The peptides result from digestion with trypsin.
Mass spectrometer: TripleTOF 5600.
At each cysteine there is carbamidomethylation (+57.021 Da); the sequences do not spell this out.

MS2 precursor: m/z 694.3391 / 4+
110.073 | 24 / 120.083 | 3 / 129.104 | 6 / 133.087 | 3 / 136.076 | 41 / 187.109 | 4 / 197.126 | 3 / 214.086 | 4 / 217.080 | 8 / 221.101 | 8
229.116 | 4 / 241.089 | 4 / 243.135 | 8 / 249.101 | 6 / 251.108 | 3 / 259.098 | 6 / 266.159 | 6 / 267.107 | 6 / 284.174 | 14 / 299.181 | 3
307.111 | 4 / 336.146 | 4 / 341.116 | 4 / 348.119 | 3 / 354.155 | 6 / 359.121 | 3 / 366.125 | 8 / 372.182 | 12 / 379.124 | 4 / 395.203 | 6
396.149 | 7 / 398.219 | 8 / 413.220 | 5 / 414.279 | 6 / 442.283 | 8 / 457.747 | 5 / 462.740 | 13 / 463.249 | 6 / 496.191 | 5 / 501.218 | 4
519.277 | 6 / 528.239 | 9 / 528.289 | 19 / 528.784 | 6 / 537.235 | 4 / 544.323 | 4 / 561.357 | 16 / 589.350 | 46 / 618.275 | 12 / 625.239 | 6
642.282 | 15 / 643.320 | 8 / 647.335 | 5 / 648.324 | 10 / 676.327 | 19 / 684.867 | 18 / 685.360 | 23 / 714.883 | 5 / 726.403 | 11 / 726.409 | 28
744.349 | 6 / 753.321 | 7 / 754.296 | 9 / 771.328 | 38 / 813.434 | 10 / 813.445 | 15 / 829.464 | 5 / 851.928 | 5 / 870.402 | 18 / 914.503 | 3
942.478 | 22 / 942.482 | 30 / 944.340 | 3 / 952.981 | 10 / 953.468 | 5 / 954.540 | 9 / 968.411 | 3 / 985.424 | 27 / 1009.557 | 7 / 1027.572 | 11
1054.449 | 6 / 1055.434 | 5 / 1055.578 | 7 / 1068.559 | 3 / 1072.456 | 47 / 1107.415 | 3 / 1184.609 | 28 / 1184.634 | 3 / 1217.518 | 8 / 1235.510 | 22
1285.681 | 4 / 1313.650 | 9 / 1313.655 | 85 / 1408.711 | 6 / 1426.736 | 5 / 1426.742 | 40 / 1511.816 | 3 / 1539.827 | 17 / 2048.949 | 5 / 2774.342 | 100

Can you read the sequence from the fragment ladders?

Charge 4+ and m/z 694.3391 put the neutral mass of the precursor at 2773.327 Da.

y series, C-terminal end first, starting from the mass of water plus a proton (19.018):
y2 284.174: +265.156 = a mass that would fit H + K
y3 413.220: +129.046 = E
y4 528.239: +115.019 = D
y5 642.282: +114.043 = N
y6 771.328: +129.046 = E
y7 870.402: +99.074 = V
y8 985.424: +115.022 = D
y9 1072.456: +87.032 = S
y10 1235.510: +163.054 = Y
Step from the last y ion to MH+: 1538.82 = an open gap

From the N-terminus, the b series, with one proton (1.007) as its origin:
b(n) 442.283: +441.276 = an open gap
b(n) 589.350: +147.067 = F
b(n) 726.403: +137.053 = H
b(n) 813.434: +87.031 = S
b(n) 942.478: +129.044 = E
b(n) 1055.578: +113.100 = L/I
b(n) 1184.609: +129.031 = E
b(n) 1313.650: +129.041 = E
b(n) 1426.736: +113.086 = L/I
b(n) 1539.827: +113.091 = L/I

The steps fix [441.276]FHSELEELLYSDVENDE[265.156], where a mass stands for residues that they leave open. L stands for leucine or isoleucine, which have the same mass.

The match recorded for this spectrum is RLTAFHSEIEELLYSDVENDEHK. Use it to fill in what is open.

441.276 = RLTA (calculated 441.270)
265.156 = HK (calculated 265.154)
The peptide's calculated mass is 2773.320 Da.

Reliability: 0.99
Peak identities:
* 2774.342 = parent
* 1072.456 = y9
* 589.350 = b5
* 136.076 = Imm-Y
* 771.328 = y6
* 1184.609 = b10
* 985.424 = y8
* 110.073 = Imm-H
* 942.478 = b8
* 1235.510 = y10
* 528.289 = b9^2
* 870.402 = y7
* 1539.827 = b13
* 642.282 = y5
* 284.174 = y2
* 462.740 = b8-H2O^2
* 1027.572 = a9
* 726.403 = b6
* 952.981 = b16^2
* 648.324 = b11-H2O^2
* 813.434 = b7
* 1313.650 = b11
* 754.296 = y6-NH3
* 528.239 = y4
* 442.283 = b4
* 398.219 = b7-H2O^2
* 1217.518 = y10-H2O
* 243.135 = int(EI)
* 753.321 = y6-H2O
* 1055.578 = b9
* 129.104 = y1-H2O
* 1408.711 = b12-H2O
* 395.203 = y3-H2O
* 1054.449 = y9-H2O
* 519.277 = b9-H2O^2
* 413.220 = y3
* 1426.736 = b12
* 2048.949 = y17
* 851.928 = b14^2
* 1055.434 = y9-NH3
* 501.218 = int(EIEE)
* 120.083 = Imm-F
* 359.121 = int(END)
* 968.411 = y8-NH3
* 1511.816 = a13